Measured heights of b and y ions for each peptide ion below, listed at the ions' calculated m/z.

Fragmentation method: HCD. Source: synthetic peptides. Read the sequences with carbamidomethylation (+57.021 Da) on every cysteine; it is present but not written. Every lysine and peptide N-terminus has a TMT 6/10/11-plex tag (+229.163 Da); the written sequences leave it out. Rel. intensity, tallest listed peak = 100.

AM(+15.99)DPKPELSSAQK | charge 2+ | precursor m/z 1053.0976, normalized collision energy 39
- 301.207 | 9 = b1
- 376.276 | 16 = y1
- 448.243 | 2 = b2
- 504.334 | 10 = y2
- 563.270 | 19 = b3
- 575.371 | 7 = y3
- 662.403 | 8 = y4
- 723.440 | 4 = y9²⁺
- 749.435 | 11 = y5
- 771.966 | 100 = y10²⁺
- 829.480 | 2 = y11²⁺
- 862.520 | 8 = y6
- 991.562 | 2 = y7
- 1017.580 | 3 = b5
- 1088.615 | 36 = y8
- 1542.926 | 10 = y10

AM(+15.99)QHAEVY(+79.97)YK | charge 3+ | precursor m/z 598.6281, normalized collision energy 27
- 357.184 | 35 = b4²⁺
- 376.276 | 50 = y1
- 392.702 | 55 = b5²⁺
- 441.222 | 33 = y4²⁺
- 457.224 | 100 = b6²⁺
- 505.743 | 10 = y5²⁺
- 506.758 | 56 = b7²⁺
- 539.339 | 16 = y2
- 541.262 | 20 = y6²⁺
- 628.273 | 25 = b8²⁺
- 713.360 | 18 = b4
- 782.369 | 54 = y3
- 881.437 | 38 = y4
- 1010.480 | 12 = y5

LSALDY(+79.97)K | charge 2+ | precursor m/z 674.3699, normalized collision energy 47
- 343.254 | 99 = b1
- 376.276 | 54 = y1
- 430.286 | 100 = b2
- 501.323 | 65 = b3
- 614.407 | 19 = b4
- 619.305 | 43 = y2
- 729.434 | 51 = b5
- 734.332 | 15 = y3
- 847.416 | 6 = y4
- 918.453 | 4 = y5
- 972.464 | 2 = b6
- 1005.486 | 5 = y6

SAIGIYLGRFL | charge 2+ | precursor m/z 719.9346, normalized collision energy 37
- 279.170 | 19 = y2
- 317.202 | 37 = b1
- 388.239 | 56 = b2
- 492.293 | 10 = y4
- 501.323 | 42 = b3
- 558.345 | 72 = b4
- 580.853 | 45 = b9²⁺
- 605.377 | 8 = y5
- 654.387 | 12 = b10²⁺
- 671.429 | 100 = b5
- 768.440 | 23 = y6
- 834.492 | 82 = b6
- 881.524 | 8 = y7
- 938.546 | 58 = y8
- 947.576 | 23 = b7
- 1004.598 | 17 = b8
- 1051.630 | 29 = y9
- 1122.667 | 35 = y10

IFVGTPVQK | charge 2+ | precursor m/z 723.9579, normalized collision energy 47
- 343.254 | 100 = b1
- 376.276 | 37 = y1
- 490.323 | 58 = b2
- 504.334 | 28 = y2
- 589.391 | 15 = b3
- 603.403 | 5 = y3
- 646.413 | 19 = b4
- 700.456 | 23 = y4
- 747.460 | 9 = b5
- 801.503 | 2 = y5
- 858.525 | 4 = y6
- 957.593 | 1 = y7

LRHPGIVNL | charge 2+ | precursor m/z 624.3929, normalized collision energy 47
- 132.102 | 5 = y1
- 246.145 | 7 = y2
- 343.254 | 15 = b1
- 367.237 | 32 = b4²⁺
- 375.219 | 16 = y7²⁺
- 395.748 | 100 = b5²⁺
- 452.290 | 19 = b6²⁺
- 499.355 | 40 = b2
- 501.824 | 4 = b7²⁺
- 612.372 | 5 = y6
- 636.414 | 8 = b3
- 749.430 | 11 = y7
- 790.489 | 12 = b5
- 903.573 | 4 = b6

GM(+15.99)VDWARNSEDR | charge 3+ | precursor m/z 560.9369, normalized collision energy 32
- 175.119 | 29 = y1
- 287.192 | 1 = b1
- 290.146 | 25 = y2
- 424.204 | 1 = y7²⁺
- 434.227 | 2 = b2
- 506.221 | 3 = y4
- 517.244 | 100 = y8²⁺
- 531.274 | 4 = b7²⁺
- 533.295 | 2 = b3
- 574.758 | 1 = y9²⁺
- 620.263 | 6 = y5
- 624.292 | 3 = y10²⁺
- 648.322 | 23 = b4
- 696.332 | 14 = b10²⁺
- 753.846 | 16 = b11²⁺
- 834.402 | 2 = b5

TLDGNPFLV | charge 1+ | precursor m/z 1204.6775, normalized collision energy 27
- 331.218 | 7 = b1
- 444.302 | 9 = b2
- 475.292 | 6 = y4
- 559.329 | 62 = b3
- 589.334 | 2 = y5
- 616.350 | 10 = b4
- 730.393 | 100 = b5
- 827.446 | 9 = b6
- 874.467 | 2 = y8
- 974.514 | 39 = b7
- 1087.599 | 54 = b8

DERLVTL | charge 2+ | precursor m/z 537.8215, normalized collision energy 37
- 132.102 | 20 = y1
- 233.150 | 61 = y2
- 345.197 | 100 = b1
- 372.216 | 34 = b4²⁺
- 421.750 | 38 = b5²⁺
- 472.274 | 34 = b6²⁺
- 474.240 | 23 = b2
- 601.403 | 16 = y5
- 630.341 | 3 = b3
- 730.446 | 90 = y6
- 842.493 | 4 = b5

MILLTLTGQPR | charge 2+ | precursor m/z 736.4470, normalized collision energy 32
- 175.119 | 8 = y1
- 272.172 | 25 = y2
- 361.211 | 100 = b1
- 400.230 | 3 = y3
- 457.252 | 14 = y4
- 474.295 | 82 = b2
- 558.299 | 19 = y5
- 587.379 | 68 = b3
- 671.383 | 18 = y6
- 700.463 | 52 = b4
- 772.431 | 52 = y7
- 801.511 | 40 = b5
- 885.515 | 56 = y8
- 914.595 | 19 = b6
- 998.599 | 76 = y9
- 1015.642 | 16 = b7
- 1111.683 | 64 = y10
- 1200.722 | 22 = b9
- 1297.775 | 6 = b10

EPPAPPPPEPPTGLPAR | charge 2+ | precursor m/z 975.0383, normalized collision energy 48
- 175.119 | 24 = y1
- 246.156 | 2 = y2
- 343.209 | 24 = y3
- 359.213 | 93 = b1
- 404.737 | 28 = y8²⁺
- 456.266 | 53 = b2
- 513.314 | 11 = y5
- 553.318 | 6 = b3
- 566.311 | 13 = y11²⁺
- 614.362 | 6 = y6
- 614.838 | 2 = y12²⁺
- 624.355 | 18 = b4
- 711.415 | 15 = y7
- 808.468 | 100 = y8
- 937.510 | 4 = y9
- 1034.563 | 15 = y10
- 1131.616 | 15 = y11
- 1228.668 | 9 = y12
- 1325.721 | 4 = y13
- 1396.758 | 1 = y14
- 1493.811 | 1 = y15
- 1590.864 | 1 = y16